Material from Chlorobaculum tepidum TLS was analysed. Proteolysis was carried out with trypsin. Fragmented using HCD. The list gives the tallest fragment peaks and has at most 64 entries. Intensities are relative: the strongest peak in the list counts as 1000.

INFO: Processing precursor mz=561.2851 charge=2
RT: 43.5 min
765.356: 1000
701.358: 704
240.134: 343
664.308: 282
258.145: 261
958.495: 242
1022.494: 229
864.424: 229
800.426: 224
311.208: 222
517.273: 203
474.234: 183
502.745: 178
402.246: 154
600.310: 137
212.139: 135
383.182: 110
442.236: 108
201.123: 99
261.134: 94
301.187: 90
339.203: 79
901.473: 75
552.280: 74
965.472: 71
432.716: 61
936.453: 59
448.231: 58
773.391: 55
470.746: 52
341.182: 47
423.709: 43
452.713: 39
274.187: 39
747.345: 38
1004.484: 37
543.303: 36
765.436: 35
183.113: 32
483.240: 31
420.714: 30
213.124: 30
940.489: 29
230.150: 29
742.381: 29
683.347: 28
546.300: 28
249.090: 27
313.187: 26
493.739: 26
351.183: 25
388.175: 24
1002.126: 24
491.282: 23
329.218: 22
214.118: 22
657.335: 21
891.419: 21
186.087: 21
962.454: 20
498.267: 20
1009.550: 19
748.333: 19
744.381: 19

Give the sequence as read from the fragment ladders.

The precursor, m/z 561.2851 with charge state 2+, has neutral mass 1120.556 Da.

y series from the C-terminal end, starting value H2O + H+ (19.018):
y2 274.187: +255.169 = a gap that may be R + V (this step gives no order)
y3 402.246: +128.059 = Q
y4 517.273: +115.027 = D
y5 664.308: +147.035 = M(+15.99)
y6 765.356: +101.048 = T
y7 864.424: +99.068 = V
y8 965.472: +101.048 = T
y9 1022.494: +57.022 = G
The last y ion falls 99.07 short of MH+, which corresponds to V

That gives VGTVTM(ox)DQ(255.169 Da); these steps do not settle the rest.

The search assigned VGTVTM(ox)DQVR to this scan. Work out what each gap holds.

255.169 = VR (calculated 255.170)
Whole peptide: calculated 1120.555 Da, measured 1120.556.

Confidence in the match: almost certain
Ion assignments: 765.356: y6 | 701.358: y6-CH4SO | 240.134: b3-H2O | 664.308: y5 | 258.145: b3 | 958.495: y9-CH4SO | 1022.494: y9 | 864.424: y7 | 800.426: y7-CH4SO | 517.273: y4 | 474.234: y8-H2O++ | 502.745: y9-H2O++ | 402.246: y3 | 600.310: y5-CH4SO | 383.182: y6++ | 201.123: TV internal | 339.203: b4-H2O | 901.473: y8-CH4SO | 552.280: parent-H2O++ | 965.472: y8 | 432.716: y7++ | 423.709: y7-H2O++ | 274.187: y2 | 747.345: y6-H2O | 1004.484: y9-H2O | 183.113: TV-H2O internal | 483.240: y8++ | 230.150: a3 | 249.090: TM(ox) internal | 351.183: y6-CH4SO++ | 748.333: y6-NH3